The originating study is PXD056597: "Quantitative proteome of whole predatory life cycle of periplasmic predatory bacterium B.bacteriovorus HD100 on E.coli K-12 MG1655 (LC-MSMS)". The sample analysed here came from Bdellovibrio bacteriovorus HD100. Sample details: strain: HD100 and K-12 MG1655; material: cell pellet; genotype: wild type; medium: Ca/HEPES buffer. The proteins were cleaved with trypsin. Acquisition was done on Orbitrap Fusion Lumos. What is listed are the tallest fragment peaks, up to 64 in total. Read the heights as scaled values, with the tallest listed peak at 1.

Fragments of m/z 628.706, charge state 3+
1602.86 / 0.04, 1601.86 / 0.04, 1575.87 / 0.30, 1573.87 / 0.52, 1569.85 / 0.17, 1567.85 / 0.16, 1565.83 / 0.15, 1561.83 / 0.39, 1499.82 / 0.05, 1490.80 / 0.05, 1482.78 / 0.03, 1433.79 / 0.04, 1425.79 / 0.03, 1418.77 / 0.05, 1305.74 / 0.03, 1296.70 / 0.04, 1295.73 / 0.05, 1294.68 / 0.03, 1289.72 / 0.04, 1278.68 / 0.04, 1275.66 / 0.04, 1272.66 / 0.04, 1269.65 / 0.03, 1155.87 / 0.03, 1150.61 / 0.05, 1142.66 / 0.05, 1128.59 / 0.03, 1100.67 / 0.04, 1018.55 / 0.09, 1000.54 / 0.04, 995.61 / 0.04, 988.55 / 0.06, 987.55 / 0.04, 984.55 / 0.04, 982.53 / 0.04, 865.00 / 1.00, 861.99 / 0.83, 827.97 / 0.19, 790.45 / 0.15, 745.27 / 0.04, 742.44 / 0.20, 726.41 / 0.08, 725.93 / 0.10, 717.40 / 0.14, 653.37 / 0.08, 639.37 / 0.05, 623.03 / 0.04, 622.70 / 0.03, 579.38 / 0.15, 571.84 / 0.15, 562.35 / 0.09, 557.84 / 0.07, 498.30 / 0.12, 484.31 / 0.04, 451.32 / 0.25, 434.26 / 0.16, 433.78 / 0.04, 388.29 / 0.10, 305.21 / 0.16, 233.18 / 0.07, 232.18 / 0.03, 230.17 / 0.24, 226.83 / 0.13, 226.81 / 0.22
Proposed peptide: (tmtpro)-EK(tmtpro)EFYQK(tmtpro) (confidence 99%)
PTMs: a TMTpro tag on the N-terminus, a TMTpro tag on K2 and a TMTpro tag on K7
Elemental formula: C69[13C]21H141N13[15N]6O23
Share of listed intensity explained: 26%
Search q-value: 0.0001
From protein: Lipoprotein (Bd3070, Q6MIS8)
Species: Bdellovibrio bacteriovorus
Stretches of unproven order: none
Ions assigned: 451.32 (y1), 742.44 (y3), 434.26 (b1), 305.21 (whole tag), 571.84 (b4++), 579.38 (y2), 717.40 (b6++), 498.30 (b3++), 725.93 (y6++), 1018.55 (y5), 562.35 (y2-NH3), 653.37 (b5++), 1142.66 (b4), 433.78 (b2++), 623.03 (precursor-NH3+++), 1000.54 (y5-H2O), 1433.79 (b6), 995.61 (b3), 622.70 (precursor-H2O+++), 1305.74 (b5)